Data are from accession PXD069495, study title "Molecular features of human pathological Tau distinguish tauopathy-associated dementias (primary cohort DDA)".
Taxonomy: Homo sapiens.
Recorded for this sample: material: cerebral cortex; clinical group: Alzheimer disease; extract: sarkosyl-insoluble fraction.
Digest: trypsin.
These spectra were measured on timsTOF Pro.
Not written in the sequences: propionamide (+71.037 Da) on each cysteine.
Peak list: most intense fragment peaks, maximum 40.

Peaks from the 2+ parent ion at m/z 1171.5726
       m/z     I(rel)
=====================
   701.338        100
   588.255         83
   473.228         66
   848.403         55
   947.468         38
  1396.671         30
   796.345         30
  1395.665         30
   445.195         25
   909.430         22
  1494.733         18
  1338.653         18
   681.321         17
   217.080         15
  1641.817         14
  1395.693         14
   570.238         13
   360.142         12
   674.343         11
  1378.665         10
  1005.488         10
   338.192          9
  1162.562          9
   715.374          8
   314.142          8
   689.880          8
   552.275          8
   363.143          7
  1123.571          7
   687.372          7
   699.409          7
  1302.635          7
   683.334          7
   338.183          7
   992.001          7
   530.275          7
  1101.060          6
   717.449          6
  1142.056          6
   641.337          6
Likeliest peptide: [Acetyl]-TSELDIFVGNTTLIDEDVYR
Assignment confidence: secure, 99%
Elemental formula: C103H160N24O38 | Precursor error: -0.8 ppm | Share of listed intensity explained: 86% | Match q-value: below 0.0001 | Observed mass: 2341.131 Da | Residues whose order the peaks leave open: T1-E3, N10-T11, T12-L13, D17-V18, Y19-R20
Fragment matches:
m/z 701.338: b6
m/z 588.255: b5
m/z 473.228: b4
m/z 848.403: b7
m/z 947.468: b8
m/z 1396.671: y12 iso1
m/z 796.345: y6
m/z 1395.665: y12
m/z 445.195: internal SELD
m/z 909.430: y7
m/z 1494.733: y13
m/z 1338.653: y11
m/z 681.321: y5
m/z 217.080: internal SE
m/z 1641.817: y14
m/z 570.238: b5-H2O
m/z 360.142: b3
m/z 1378.665: y12-NH3
m/z 1005.488: y8-NH3
m/z 1162.562: precursor-H2O(2+)
m/z 552.275: y4
m/z 1123.571: y9
m/z 1302.635: b12-H2O
m/z 683.334: b6-H2O
m/z 338.183: y2
m/z 992.001: y17(2+)